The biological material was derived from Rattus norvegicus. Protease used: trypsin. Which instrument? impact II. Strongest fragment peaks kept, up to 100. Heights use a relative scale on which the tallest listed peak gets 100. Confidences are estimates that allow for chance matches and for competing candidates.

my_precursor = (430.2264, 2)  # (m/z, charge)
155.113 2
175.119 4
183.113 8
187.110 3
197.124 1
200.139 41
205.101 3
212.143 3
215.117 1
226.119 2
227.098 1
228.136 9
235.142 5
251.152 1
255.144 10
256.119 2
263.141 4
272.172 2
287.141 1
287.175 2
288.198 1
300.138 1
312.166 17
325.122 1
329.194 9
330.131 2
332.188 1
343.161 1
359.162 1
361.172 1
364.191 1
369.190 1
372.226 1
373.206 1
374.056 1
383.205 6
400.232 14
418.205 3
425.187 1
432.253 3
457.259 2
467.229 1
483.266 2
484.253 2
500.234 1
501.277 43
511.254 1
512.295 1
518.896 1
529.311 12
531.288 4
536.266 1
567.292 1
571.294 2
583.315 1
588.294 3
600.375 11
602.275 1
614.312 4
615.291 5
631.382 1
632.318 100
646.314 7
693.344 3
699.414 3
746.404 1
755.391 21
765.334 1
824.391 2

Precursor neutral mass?
858.438 Da, obtained as 2 × (m/z − 1.00728).

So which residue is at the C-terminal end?
R (arginine).

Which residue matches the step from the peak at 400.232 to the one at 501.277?
A difference of 101.045 is observed; it matches threonine (T), residue mass 101.048.

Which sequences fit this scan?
{"NIMTAGPR": "near certain, 99%"}

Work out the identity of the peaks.
175.12 [y1], 200.14 [a2], 226.12 [int. AGP], 228.14 [b2], 255.14 [y2-NH3], 272.17 [y2], 312.17 [y3-NH3], 329.19 [y3], 373.21 [y7++], 383.21 [y4-NH3], 400.23 [y4], 483.27 [y5-H2O], 484.25 [y5-NH3], 501.28 [y5], 614.31 [y6-H2O], 615.29 [y6-NH3], 632.32 [y6]

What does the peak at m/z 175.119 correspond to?
The peak at m/z 175.119 is the ion y1, which here means the last residue (R), charge 1+.

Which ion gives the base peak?
The peak at m/z 632.318 comes from y6, that is, the last 6 residues (MTAGPR), charge 1+.